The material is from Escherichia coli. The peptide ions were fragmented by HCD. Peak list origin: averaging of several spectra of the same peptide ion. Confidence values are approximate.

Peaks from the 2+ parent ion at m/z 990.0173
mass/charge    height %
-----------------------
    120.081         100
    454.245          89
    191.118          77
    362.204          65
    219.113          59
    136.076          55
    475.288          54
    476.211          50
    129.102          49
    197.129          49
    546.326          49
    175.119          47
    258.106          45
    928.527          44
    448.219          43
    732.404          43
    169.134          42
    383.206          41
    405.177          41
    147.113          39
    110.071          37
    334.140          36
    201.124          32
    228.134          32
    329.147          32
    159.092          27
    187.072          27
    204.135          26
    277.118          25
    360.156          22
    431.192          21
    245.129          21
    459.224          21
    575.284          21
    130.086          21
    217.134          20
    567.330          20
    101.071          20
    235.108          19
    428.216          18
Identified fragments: y1 +K 147.113, y2 +G 204.135, y4 +GT 362.204, y5 +I 475.288, y6 +A 546.326, y7 +W 732.404, y9 +PV 928.527, b2 +AF 219.113, b4 +EG 405.177, b5 +A 476.211, b6 +V 575.284, y1-18 129.102, y1-17 130.086, a2 191.118, a5 448.219, internal PV-28 169.134, internal EG 187.072, internal PV 197.129, internal GAV 228.134, internal AY 235.108, internal EGA 258.106, internal FE 277.118, internal FEG 334.140, internal PVW 383.206, internal PVWA 454.245, internal PVWAI 567.330, Imm-F 120.081, Imm-Y 136.076, Imm-W 159.092
Likeliest peptide: AFEGAVIAYEPVWAIGTGK [99%]
Modified residues: none; Bonds covered: 11 of 18; Taxon: Escherichia coli